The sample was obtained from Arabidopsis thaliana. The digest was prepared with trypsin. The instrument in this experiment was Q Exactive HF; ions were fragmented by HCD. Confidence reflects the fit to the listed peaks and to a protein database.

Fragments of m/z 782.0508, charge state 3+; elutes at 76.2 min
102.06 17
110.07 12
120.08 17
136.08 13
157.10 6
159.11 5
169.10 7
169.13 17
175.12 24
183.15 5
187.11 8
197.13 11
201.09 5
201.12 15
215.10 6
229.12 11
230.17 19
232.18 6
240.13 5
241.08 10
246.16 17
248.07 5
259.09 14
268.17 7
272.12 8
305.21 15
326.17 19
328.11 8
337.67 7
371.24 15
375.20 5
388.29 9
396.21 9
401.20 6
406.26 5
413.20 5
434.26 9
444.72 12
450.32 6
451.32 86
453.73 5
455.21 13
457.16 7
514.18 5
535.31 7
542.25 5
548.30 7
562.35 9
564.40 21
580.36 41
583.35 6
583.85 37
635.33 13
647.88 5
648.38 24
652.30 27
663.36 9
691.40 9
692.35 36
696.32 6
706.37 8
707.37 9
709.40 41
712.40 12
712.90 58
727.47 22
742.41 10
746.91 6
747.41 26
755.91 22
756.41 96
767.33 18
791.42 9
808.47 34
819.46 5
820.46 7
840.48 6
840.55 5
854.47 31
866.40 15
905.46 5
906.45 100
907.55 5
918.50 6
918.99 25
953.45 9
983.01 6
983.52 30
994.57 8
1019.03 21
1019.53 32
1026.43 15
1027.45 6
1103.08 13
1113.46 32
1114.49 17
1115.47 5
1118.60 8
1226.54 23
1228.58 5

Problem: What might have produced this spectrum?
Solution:
1. (+304.21)-EGGSGVDLVLSC(+57.02)VDNYEAR (prob. 0.99)

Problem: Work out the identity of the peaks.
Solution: 175.12 y1 +R, 246.16 y2 +A, 375.20 y3 +E, 652.30 y5 +NY, 767.33 y6 +D, 866.40 y7 +V, 1026.43 y8 +C(+57.02), 1113.46 y9 +S, 1226.54 y10 +L, 434.26 b1 +(+304.21)-E, 548.30 b3 +GG, 635.33 b4 +S, 692.35 b5 +G, 791.42 b6 +V, 906.45 b7 +D, 1019.53 b8 +L, 1118.60 b9 +V, 406.26 a1, 272.12 GVD internal, 102.06 imm(E), 136.08 imm(Y), 305.21 whole tag

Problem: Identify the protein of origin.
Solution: Ubiquitin-like modifier-activating enzyme 5 (At1g05350, O23034), residues 183 to 201; number of other genes with the same peptide: 3.

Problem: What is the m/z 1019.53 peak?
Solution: m/z 1019.53 is labelled b8, which refers to the first 8 residues (EGGSGVDL), charge 1+.

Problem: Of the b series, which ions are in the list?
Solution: b1, b3, b4, b5, b6, b7, b8 and b9.

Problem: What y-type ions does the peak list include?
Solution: y1, y2, y3, y5, y6, y7, y8, y9 and y10.